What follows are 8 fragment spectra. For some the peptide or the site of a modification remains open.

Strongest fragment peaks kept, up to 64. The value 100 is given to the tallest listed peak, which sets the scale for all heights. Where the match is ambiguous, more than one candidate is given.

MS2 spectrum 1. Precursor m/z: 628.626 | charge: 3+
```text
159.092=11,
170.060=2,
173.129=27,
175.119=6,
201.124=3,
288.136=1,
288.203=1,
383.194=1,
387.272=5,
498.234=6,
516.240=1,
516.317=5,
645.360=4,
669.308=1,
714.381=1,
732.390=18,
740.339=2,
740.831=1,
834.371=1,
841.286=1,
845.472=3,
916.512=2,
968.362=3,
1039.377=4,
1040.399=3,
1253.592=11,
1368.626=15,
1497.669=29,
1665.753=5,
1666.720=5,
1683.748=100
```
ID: SIWEDGEEALSEEVLR with a sodium ion in place of a proton (+21.982 Da) (unlocalised) [probable, 90%]
Ions assigned: 175.119 y1, 288.203 y2, 387.272 y3, 516.317 y4, 645.360 y5, 732.390 y6, 845.472 y7, 916.512 y8, 1253.592 y11, 1368.626 y12, 1497.669 y13, 1683.748 y14, 201.124 b2, 516.240 b4, 968.362 b8, 714.381 y6-H2O, 740.339 y13-H2O++, 740.831 y13-NH3++, 1665.753 y14-H2O, 1666.720 y14-NH3, 498.234 b4-H2O, 173.129 a2, 159.092 imm. W

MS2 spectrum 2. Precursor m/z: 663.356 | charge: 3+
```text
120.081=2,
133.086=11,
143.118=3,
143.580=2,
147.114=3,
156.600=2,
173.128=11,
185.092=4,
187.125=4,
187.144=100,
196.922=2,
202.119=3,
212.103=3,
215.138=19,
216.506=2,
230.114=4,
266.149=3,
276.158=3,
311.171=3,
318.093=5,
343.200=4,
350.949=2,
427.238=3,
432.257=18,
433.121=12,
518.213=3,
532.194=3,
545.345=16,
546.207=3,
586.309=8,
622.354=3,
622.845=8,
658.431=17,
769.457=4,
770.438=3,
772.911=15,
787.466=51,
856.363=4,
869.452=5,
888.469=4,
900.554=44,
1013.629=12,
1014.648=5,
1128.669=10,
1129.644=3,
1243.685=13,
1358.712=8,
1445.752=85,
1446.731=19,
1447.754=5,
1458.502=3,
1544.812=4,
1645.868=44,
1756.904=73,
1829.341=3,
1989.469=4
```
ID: TLQTVSDDDLLELIREK [secure, 99%]
Ions assigned: 147.114 y1, 276.158 y2, 432.257 y3, 545.345 y4, 658.431 y5, 787.466 y6, 900.554 y7, 1013.629 y8, 1128.669 y9, 1243.685 y10, 622.354 y10++, 1358.712 y11, 1445.752 y12, 1544.812 y13, 772.911 y13++, 1645.868 y14, 215.138 b2, 343.200 b3, 769.457 y6-H2O, 770.438 y6-NH3, 1756.904 y15-NH3, 187.144 a2, 202.119 int. QT-CO, 212.103 int. QT-H2O, 230.114 int. QT, 318.093 int. SDD, 433.121 int. SDDD

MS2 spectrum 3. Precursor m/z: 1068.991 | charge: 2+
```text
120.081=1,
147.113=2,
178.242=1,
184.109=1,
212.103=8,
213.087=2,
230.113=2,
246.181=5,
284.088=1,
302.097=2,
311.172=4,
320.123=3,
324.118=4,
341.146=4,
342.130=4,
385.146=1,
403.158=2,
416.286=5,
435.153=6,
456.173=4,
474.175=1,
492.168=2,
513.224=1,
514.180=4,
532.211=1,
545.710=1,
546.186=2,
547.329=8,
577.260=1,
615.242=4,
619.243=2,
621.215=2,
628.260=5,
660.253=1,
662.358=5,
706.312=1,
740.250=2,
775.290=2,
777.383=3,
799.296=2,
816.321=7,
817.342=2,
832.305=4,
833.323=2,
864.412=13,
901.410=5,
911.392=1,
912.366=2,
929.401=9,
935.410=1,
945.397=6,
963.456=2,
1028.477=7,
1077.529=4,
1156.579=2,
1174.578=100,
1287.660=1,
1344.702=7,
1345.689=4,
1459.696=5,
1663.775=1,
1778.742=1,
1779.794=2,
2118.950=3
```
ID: QTEN(+0.98)GFDGIPNVSDDMGIVK [secure, 99%]
Ions assigned: 147.113 y1, 246.181 y2, 416.286 y4, 547.329 y5, 662.358 y6, 777.383 y7, 864.412 y8, 1077.529 y10, 1174.578 y11, 1287.660 y12, 1344.702 y13, 1459.696 y14, 1663.775 y16, 230.113 b2, 474.175 b4, 1778.742 b17, 1156.579 y11-H2O, 212.103 b2-H2O, 213.087 b2-NH3, 341.146 b3-H2O, 342.130 b3-NH3, 456.173 b4-H2O, 514.180 b5-NH3, 660.253 b6-H2O, 775.290 b7-H2O, 832.305 b8-H2O, 945.397 b9-H2O, 284.088 int. EN(+0.98)G-H2O, 302.097 int. EN(+0.98)G, 311.172 int. PNV, 320.123 int. N(+0.98)GF, 435.153 int. N(+0.98)GFD, 628.260 int. PNVSDD, 120.081 imm. F

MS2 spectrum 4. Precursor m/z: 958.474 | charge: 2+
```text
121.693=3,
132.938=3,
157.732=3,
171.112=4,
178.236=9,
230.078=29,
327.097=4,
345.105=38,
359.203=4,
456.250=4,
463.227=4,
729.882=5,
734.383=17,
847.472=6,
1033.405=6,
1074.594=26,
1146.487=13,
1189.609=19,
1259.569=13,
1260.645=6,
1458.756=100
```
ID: NDDIPTAN(+0.98)NIIGTLSNSR [probable, 95%]
Ions assigned: 463.227 y4, 734.383 y7, 847.472 y8, 1074.594 y10, 1189.609 y11, 1260.645 y12, 1458.756 y14, 729.882 y14++, 230.078 b2, 345.105 b3, 327.097 b3-H2O, 171.112 int. IG

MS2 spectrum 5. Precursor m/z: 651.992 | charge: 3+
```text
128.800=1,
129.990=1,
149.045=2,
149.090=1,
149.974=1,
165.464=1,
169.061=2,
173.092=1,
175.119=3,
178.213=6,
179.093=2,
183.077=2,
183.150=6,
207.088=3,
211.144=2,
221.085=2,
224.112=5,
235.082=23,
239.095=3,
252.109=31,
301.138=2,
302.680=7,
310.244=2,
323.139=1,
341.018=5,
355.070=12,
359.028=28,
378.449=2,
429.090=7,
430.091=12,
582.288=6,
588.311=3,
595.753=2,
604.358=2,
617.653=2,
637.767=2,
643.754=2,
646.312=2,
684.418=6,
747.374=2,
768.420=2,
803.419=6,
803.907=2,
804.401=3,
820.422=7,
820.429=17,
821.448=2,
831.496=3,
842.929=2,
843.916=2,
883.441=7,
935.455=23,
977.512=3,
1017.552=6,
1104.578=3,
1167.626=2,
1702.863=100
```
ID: NHPLLTDLDN(+0.98)TDSVSRR [probable, 90%]
Ions assigned: 175.119 y1, 604.358 y5, 302.680 y5++, 820.429 y7, 935.455 y8, 582.288 y10++, 1702.863 y15, 252.109 b2, 842.929 y15-H2O++, 235.082 b2-NH3, 224.112 a2, 646.312 prec-NH3+++, 183.150 int. PL-CO, 211.144 int. PL

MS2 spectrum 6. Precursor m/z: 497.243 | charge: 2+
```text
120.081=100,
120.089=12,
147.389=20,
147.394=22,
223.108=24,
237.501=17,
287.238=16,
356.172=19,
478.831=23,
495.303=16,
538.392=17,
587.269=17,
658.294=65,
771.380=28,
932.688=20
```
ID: (+43.01)-GTTFHAIFG [outside chance, 20%] / (+43.01)-GTTFHALFG [outside chance, 20%]
Ions assigned for the leading candidate: 223.108 y2, 587.269 b5, 658.294 b6, 771.380 b7, 356.172 int. FHA, 120.081 imm. F

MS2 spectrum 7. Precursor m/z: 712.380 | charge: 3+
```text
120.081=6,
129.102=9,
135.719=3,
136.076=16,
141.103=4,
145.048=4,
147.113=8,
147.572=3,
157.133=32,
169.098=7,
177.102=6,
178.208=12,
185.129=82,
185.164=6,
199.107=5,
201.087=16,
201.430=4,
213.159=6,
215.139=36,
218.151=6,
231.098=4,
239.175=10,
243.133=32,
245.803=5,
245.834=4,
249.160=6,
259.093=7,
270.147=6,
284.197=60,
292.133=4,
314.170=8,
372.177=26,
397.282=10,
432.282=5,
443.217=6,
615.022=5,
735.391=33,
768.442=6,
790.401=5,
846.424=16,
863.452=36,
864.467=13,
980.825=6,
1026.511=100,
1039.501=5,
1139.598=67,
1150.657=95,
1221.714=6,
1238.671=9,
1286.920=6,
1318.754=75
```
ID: IEELAEMPAPTAIHENIKK isolated at M+1 [probable, 90%]
Ions assigned: 147.113 y1, 768.442 y6, 1150.657 y10, 1221.714 y11, 1318.754 y12, 243.133 b2, 372.177 b3, 129.102 y1-H2O, 215.139 a2, 270.147 int. APT, 314.170 int. ELA, 443.217 int. EELA

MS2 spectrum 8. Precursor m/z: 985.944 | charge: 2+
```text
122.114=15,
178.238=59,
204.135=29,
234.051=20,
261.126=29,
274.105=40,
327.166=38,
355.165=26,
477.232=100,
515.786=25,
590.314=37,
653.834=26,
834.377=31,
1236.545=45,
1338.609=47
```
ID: ESGVLM(+15.99)TGDMVDEIGTDGK isolated at M+1 [probable, 90%]
Ions assigned: 204.135 y2, 477.232 y5, 590.314 y6, 834.377 y8, 1236.545 y12, 274.105 b3, 355.165 b4-H2O, 261.126 int. LM(+15.99)

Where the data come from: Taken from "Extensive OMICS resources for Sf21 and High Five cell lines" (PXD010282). Species in the dataset: Spodoptera frugiperda and Trichoplusia ni. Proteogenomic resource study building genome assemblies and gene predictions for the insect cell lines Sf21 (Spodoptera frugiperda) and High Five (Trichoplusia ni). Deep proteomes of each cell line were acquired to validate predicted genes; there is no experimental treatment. The proteins underwent trypsin digestion. The peak lists were processed by MaxQuant, which moves fragments of known charge to their 1+ m/z.